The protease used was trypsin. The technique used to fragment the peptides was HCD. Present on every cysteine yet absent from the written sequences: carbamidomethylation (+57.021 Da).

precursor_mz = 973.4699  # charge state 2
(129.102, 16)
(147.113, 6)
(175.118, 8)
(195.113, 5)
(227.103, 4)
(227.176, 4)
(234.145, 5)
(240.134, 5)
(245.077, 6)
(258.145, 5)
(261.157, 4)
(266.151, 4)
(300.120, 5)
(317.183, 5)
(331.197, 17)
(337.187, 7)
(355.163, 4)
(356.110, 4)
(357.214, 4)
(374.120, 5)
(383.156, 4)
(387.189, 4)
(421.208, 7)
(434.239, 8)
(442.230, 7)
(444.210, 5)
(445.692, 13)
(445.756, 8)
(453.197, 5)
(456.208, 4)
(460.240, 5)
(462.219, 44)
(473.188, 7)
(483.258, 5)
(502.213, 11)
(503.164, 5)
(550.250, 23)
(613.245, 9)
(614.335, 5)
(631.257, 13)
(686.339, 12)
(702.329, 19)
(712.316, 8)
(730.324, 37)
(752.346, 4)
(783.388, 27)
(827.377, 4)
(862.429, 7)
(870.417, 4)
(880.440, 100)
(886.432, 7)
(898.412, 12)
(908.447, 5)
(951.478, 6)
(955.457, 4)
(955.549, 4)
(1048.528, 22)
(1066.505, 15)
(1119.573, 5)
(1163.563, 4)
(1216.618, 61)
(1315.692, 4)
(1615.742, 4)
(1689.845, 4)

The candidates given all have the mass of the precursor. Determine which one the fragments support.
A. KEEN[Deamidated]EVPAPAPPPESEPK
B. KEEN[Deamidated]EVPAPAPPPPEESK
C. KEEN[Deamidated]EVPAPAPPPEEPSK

Result: C, KEEN[Deamidated]EVPAPAPPPEEPSK.

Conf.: almost certain
Peak identities: [(129.102, "y1-18"), (147.113, "y1"), (195.113, "int PP"), (227.103, "int PE"), (234.145, "y2"), (240.134, "b2-18"), (245.077, "int EN[Deamidated]"), (258.145, "b2"), (266.151, "int PAP"), (331.197, "y3"), (337.187, "int PAPA"), (356.110, "int EEN[Deamidated]-18"), (374.120, "int EEN[Deamidated]"), (387.189, "b3"), (421.208, "int PPPE"), (434.239, "int PAPAP"), (442.230, "y4-18"), (453.197, "int PPEE"), (460.240, "y4"), (473.188, "int EN[Deamidated]EV"), (502.213, "b4"), (503.164, "int EEN[Deamidated]E"), (550.250, "int PPPEE"), (613.245, "b5-18"), (631.257, "b5"), (686.339, "y6"), (702.329, "a6"), (712.316, "b6-18"), (730.324, "b6"), (783.388, "y7"), (827.377, "b7"), (862.429, "y8-18"), (870.417, "a8"), (880.440, "y8"), (898.412, "b8"), (951.478, "y9"), (1048.528, "y10"), (1066.505, "b10"), (1119.573, "y11"), (1163.563, "b11"), (1216.618, "y12"), (1315.692, "y13"), (1615.742, "b15")]